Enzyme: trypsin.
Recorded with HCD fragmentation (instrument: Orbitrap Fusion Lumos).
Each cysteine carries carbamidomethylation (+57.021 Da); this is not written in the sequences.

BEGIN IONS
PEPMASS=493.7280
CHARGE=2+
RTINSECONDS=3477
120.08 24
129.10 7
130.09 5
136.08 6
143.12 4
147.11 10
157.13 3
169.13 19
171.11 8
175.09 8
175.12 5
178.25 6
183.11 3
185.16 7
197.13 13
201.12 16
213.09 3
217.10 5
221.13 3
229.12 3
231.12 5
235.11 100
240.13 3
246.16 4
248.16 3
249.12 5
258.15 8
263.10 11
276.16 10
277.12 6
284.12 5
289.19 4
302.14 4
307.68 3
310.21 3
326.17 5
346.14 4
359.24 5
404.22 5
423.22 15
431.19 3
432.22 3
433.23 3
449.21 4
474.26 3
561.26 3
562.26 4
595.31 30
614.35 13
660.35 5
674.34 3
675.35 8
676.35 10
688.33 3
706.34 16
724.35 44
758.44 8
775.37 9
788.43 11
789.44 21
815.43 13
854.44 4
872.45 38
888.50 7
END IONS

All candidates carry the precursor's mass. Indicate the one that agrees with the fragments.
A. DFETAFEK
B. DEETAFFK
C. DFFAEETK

(A)

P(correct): 98%
Assignments:
- 147.11: y1
- 276.16: y2
- 423.22: y3
- 595.31: y5
- 724.35: y6
- 263.10: b2
- 129.10: y1-H2O
- 130.09: y1-NH3
- 258.15: y2-H2O
- 706.34: y6-H2O
- 235.11: a2
- 249.12: internal-FE-CO
- 277.12: internal-FE
- 284.12: internal-ETA-H2O
- 302.14: internal-ETA
- 120.08: imm F
Likely co-fragmented peptide: LVDWDAIR (2+), giving y1 175.12, y3 359.24, y4 474.26, y5 660.35, y6 775.37